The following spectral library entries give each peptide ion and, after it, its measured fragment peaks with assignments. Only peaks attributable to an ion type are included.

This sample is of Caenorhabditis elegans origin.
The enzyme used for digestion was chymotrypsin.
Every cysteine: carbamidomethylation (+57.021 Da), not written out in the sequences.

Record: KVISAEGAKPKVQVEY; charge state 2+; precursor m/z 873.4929
159.076, 1425 "SA internal"
183.113, 2177 "IS-H2O internal"
200.140, 2377 "AK internal"
201.123, 3280 "IS internal"
210.160, 2789 "b2-H2O"
226.155, 6200 "KP internal"
228.134, 3887 "VQ internal"
228.171, 2749 "b2"
229.118, 2919 "VE internal"
293.113, 3857 "y2-H2O"
313.260, 2861 "a3"
323.244, 3541 "b3-H2O"
325.223, 1791 "PKV internal"
327.202, 1896 "VQV internal"
341.256, 5242 "b3"
357.177, 2127 "QVE internal"
453.285, 2513 "PKVQ internal"
453.319, 1839 "KPKV internal"
499.325, 2149 "b5"
552.351, 2863 "PKVQV internal"
681.394, 3026 "PKVQVE internal"
709.440, 1925 "b14-H2O++"
756.428, 4136 "b8"
759.907, 1388 "y14++"
782.961, 1838 "b15++"
862.469, 10000 "y7"
864.980, 1650 "prec-NH3++"
884.526, 2720 "b9"
990.568, 2036 "y8"
1118.622, 4674 "y10"
1247.666, 3440 "y11"
1318.694, 1743 "y12"
1405.735, 5403 "y13"
1435.859, 2510 "b14"
1518.819, 3897 "y14"
Assignment confidence: very strong

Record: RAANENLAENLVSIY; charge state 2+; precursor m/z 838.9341
173.128, 2578 "SI-CO internal"
182.081, 1241 "y1"
200.139, 402 "NL-CO internal"
201.087, 583 "AE internal"
201.123, 1354 "SI internal"
216.099, 375 "NE-CO internal"
226.082, 690 "NE-H2O internal"
228.134, 618 "NL internal"
244.093, 872 "NE internal"
282.182, 728 "LVS-H2O internal"
295.165, 534 "y2"
300.191, 337 "LVS internal"
315.130, 682 "ANE internal"
385.202, 2161 "b7++"
420.720, 1008 "b8++"
428.215, 493 "ENLA internal"
476.727, 389 "b9-NH3++"
485.242, 406 "b9++"
542.265, 1719 "b5"
656.312, 2278 "b6"
741.401, 1030 "a7"
769.395, 3726 "b7"
941.480, 837 "a9"
969.475, 4470 "b9"
1055.520, 995 "a10"
1066.497, 997 "b10-NH3"
1083.519, 10000 "b10"
1168.607, 3208 "a11"
1196.603, 7539 "b11"
1267.676, 3713 "a12"
1295.675, 1888 "b12"
1354.706, 806 "a13"
1364.692, 4727 "b13-H2O"
1382.702, 854 "b13"
Assignment confidence: very strong